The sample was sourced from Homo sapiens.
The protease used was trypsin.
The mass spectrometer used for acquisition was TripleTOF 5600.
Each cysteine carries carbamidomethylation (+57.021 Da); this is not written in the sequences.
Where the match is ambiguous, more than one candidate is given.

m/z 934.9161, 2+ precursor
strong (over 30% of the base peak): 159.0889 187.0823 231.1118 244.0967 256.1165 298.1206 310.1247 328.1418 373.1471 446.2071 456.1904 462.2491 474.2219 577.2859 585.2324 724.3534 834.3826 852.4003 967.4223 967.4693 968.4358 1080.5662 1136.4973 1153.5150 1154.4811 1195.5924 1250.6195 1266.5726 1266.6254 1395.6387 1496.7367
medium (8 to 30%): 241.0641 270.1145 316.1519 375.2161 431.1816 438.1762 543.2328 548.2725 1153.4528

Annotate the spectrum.
159.0889 imm(W), 298.1206 b2-H2O, 316.1519 internal-DSL, 373.1471 b3, 456.1904 b4-H2O, 462.2491 y4, 577.2859 y5, 585.2324 b5-H2O, 724.3534 y6, 834.3826 y7-H2O, 852.4003 y7, 967.4223 y8, 1136.4973 y9-NH3, 1153.5150 y9, 1266.6254 y10, 1395.6387 y11

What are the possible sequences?
(ac)-SWGTELWDQFDSLDK - 99%

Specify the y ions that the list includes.
y4, y5, y6, y7, y8, y9, y10 and y11.

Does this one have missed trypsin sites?
It has none.

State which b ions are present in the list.
b3.